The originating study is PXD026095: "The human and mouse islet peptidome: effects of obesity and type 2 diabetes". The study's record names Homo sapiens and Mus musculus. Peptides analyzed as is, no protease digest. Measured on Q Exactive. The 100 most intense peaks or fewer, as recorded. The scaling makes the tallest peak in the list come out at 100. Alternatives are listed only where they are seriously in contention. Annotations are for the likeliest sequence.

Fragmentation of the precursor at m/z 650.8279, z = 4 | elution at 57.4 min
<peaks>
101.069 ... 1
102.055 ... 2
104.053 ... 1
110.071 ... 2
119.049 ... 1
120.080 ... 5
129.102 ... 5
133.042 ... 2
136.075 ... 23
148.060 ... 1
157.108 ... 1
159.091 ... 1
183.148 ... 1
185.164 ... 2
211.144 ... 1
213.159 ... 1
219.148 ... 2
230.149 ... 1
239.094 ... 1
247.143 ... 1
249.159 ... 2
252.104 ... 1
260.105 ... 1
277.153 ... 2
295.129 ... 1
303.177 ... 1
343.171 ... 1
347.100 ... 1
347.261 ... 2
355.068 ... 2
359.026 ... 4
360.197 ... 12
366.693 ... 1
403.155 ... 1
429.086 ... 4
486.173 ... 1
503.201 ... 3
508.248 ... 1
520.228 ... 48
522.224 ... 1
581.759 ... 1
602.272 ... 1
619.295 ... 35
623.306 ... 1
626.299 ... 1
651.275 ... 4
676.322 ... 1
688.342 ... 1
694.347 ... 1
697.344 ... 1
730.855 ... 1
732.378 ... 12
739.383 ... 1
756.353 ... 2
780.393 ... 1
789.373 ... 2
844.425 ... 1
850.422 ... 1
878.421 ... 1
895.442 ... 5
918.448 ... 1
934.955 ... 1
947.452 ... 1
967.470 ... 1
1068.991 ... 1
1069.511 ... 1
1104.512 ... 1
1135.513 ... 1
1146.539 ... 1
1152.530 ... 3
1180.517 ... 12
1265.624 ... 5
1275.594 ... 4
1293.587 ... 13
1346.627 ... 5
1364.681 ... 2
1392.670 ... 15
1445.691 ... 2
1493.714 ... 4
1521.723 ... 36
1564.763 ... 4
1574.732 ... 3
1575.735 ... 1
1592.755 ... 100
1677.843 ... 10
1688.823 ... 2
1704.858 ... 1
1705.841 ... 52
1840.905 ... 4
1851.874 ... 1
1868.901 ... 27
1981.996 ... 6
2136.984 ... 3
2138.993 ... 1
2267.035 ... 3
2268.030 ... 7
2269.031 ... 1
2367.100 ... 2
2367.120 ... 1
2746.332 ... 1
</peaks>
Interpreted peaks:
101.069,imm. Q
102.055,imm. E
110.071,imm. H
120.080,imm. F
133.042,imm. C(cam)
136.075,imm. Y
157.108,y1-NH3
185.164,internal LV-CO
213.159,internal LV
219.148,a2
247.143,b2
249.159,internal LY-CO
252.104,y4-NH3²⁺
260.105,internal VC(+57.02)
277.153,internal LY
303.177,y2
343.171,b3-H2O
347.100,internal C(+57.02)GE
360.197,y3
366.693,y6²⁺
503.201,y4-NH3
520.228,y4
581.759,b10-H2O²⁺
602.272,y5-NH3
619.295,y5
626.299,b5
732.378,y6
739.383,b6
844.425,b15-H2O²⁺
878.421,y7-NH3
895.442,y7
934.955,b16²⁺
1152.530,a10
1180.517,b10
1275.594,b11-H2O
1364.681,a12
1392.670,b12
1521.723,b13
1564.763,a14
1574.732,b14-H2O
1575.735,b14-H2O 13C
1592.755,b14
1677.843,a15
1688.823,b15-NH3
1705.841,b15
1840.905,a16
1851.874,b16-NH3
1868.901,b16
1981.996,b17
Ranking:
* FVNQHLC(+57.02)GSHLVEALYLVC(+57.02)GER-(-0.98) - 0.99
Mods: carbamidomethylation on C7, carbamidomethylation on C19 and amidation on the C-terminus
Formula: C114H178N34O32S2
Calculated monoisotopic mass: 2599.2788 Da
Mass error: +1.4 ppm
Explained intensity: 83%
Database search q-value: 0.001
Order not shown by the fragments: F1-V2, N3-H5, C7-H10, L11-V12, E21-R22